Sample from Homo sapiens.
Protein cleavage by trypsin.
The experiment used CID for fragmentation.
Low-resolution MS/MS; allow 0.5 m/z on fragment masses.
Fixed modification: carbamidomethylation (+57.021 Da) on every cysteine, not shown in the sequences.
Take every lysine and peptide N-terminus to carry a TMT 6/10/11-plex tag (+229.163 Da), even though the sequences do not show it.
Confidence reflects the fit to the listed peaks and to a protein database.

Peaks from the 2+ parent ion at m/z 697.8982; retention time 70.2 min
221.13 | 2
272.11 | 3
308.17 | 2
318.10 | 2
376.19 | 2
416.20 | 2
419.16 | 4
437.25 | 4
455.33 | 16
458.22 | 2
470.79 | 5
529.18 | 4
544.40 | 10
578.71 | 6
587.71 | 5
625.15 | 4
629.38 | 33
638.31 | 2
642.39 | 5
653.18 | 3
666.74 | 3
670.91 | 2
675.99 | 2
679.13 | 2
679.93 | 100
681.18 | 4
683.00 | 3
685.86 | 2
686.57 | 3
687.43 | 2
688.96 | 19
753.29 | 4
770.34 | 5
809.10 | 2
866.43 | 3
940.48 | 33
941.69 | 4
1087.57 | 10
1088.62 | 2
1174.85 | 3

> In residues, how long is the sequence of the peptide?
Peptide length = 10 residues.

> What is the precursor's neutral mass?
1393.782 Da, where the mass equals 2 times (m/z − 1.00728).

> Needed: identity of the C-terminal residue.
Threonine, T.

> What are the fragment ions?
{"221.13": "y(2)", "308.17": "y(3)", "416.20": "b(1)", "437.25": "y(4)-H2O", "455.33": "y(4)", "529.18": "b(2)", "625.15": "y(6)", "642.39": "b(3)", "688.96": "precursor-H2O^2+", "770.34": "b(4)", "866.43": "y(8)", "940.48": "b(6)", "1087.57": "b(7)", "1088.62": "b(7) isotope", "1174.85": "b(8)"}

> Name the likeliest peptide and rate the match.
WLLQGIFSTT - 99%

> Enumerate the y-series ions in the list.
y2, y3, y4, y6 and y8.